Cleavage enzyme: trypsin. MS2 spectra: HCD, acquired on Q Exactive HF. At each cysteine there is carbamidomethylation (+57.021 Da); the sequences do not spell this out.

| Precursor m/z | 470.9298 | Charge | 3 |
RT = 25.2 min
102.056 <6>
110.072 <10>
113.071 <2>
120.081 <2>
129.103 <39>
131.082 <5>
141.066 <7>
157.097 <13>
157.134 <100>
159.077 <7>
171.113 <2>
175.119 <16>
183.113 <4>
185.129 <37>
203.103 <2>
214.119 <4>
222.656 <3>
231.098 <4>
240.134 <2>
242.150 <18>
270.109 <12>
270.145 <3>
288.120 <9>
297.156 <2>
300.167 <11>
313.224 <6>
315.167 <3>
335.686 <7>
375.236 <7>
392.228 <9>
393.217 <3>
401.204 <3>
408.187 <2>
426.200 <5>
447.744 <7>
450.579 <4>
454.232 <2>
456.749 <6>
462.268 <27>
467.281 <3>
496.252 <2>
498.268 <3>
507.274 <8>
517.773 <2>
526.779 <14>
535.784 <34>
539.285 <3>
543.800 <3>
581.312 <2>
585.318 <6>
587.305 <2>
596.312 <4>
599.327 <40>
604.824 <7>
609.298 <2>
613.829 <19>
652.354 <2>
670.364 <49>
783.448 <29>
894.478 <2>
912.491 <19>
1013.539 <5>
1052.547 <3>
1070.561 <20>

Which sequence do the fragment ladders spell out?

Precursor record: m/z 470.9298 | charge 3+ | neutral mass 1409.768 Da.

The y ladder begins at 19.018 (water plus a proton) and is read from the C-terminus:
y1 175.119: +156.101 = R
y3 375.236: +200.117 = perhaps L/I + S, or T + V (order unknown)
y4 462.268: +87.032 = S
y5 599.327: +137.059 = H
y6 670.364: +71.037 = A
y7 783.448: +113.084 = L/I
y8 912.491: +129.043 = E
y9 1013.539: +101.048 = T
y10 1070.561: +57.022 = G
Beyond the last y ion, up to the whole peptide (MH+): 340.21 = a stretch of undetermined residues

b series, N-terminal residue first, counted from a proton (1.007):
b2 185.129: +184.122 = perhaps A + L/I (order unknown)
b3 242.150: +57.021 = G

Across the two ladders, b 242.150 to the complement of y 1070.561: 99.07 = V

Putting the steps together: (184.122 Da)GVGTELAHS(200.117 Da)R. This is not a full sequence. L is written for L/I.

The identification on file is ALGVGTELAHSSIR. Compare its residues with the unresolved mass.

184.122: AL, 184.121 by calculation
200.117: SI, 200.116 by calculation
Whole peptide: calculated 1409.763 Da, measured 1409.768.

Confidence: 0.99
Interpreted peaks:
| m/z | ion |
|---|---|
| 102.056 | E immonium |
| 110.072 | H immonium |
| 129.103 | int(GV-CO) |
| 131.082 | int(GT-CO) |
| 141.066 | int(GT-H2O) |
| 157.097 | int(GV) |
| 157.134 | a2 |
| 159.077 | int(GT) |
| 171.113 | int(LG) |
| 175.119 | y1 |
| 185.129 | b2 |
| 203.103 | int(TE-CO) |
| 214.119 | int(GVG) |
| 231.098 | int(TE) |
| 242.150 | b3 |
| 270.109 | int(GTE-H2O) |
| 288.120 | int(GTE) |
| 300.167 | y5++ |
| 315.167 | int(GVGT) |
| 335.686 | y6++ |
| 375.236 | y3 |
| 392.228 | y7++ |
| 401.204 | int(GTEL) |
| 447.744 | y8-H2O++ |
| 456.749 | y8++ |
| 462.268 | y4 |
| 498.268 | y9-H2O++ |
| 507.274 | y9++ |
| 526.779 | y10-H2O++ |
| 535.784 | y10++ |
| 581.312 | y5-H2O |
| 585.318 | y11++ |
| 599.327 | y5 |
| 604.824 | y12-H2O++ |
| 613.829 | y12++ |
| 652.354 | y6-H2O |
| 670.364 | y6 |
| 783.448 | y7 |
| 894.478 | y8-H2O |
| 912.491 | y8 |
| 1013.539 | y9 |
| 1052.547 | y10-H2O |
| 1070.561 | y10 |